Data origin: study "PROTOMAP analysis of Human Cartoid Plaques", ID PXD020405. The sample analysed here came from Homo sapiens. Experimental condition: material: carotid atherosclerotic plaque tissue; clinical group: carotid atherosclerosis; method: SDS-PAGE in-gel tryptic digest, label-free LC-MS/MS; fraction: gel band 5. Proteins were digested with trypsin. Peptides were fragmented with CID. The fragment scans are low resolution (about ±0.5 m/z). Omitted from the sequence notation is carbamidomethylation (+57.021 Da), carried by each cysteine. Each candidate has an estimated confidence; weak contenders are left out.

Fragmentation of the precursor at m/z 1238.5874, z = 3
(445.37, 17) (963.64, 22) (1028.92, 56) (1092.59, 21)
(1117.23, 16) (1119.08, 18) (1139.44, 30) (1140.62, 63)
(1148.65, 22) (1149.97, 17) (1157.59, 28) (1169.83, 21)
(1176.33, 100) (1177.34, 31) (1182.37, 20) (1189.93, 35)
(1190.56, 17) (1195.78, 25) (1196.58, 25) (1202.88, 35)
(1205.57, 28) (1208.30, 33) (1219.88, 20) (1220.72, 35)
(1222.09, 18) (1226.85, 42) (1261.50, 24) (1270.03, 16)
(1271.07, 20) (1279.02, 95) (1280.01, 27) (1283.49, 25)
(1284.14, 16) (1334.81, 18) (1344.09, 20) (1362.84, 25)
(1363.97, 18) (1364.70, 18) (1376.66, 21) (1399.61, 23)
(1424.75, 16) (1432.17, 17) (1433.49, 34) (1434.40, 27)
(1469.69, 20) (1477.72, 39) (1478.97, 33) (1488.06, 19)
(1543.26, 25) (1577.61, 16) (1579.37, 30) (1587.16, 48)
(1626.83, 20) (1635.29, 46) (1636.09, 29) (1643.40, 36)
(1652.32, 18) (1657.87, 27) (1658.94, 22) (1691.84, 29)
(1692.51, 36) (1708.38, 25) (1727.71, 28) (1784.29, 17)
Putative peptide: VAQLEAQCQEPCKDTVQ(+0.98)IHDITGKDCQDIANK - 0.70; VAQLEAQCQ(+0.98)EPCKDTVQIHDITGKDCQDIANK - 0.05
Fragment assignments under the best match:
y4+ 445.37
y8+ 963.64
y18++ 1028.92
b19++ 1119.08
y29+++ or b10-H2O+ 1139.44
b10-NH3+ 1140.62
y10+ 1148.65
b10+ 1157.59
b31+++ 1189.93
y22++ 1279.02
b22++ 1283.49
y23-H2O++ 1334.81
y23++ 1344.09
y12+ 1362.84
y12+ 13C 1363.97
b25-H2O++ 1424.75
b25++ 1433.49
y13+ 1477.72
y25++ 1488.06
b27++ 1577.61
y27++ 1587.16
b28++ 1635.29
b14+ 1657.87
b14+ 13C 1658.94
b29++ 1691.84
y29++ 1708.38
y15+ or b30++ 1727.71
b31++ 1784.29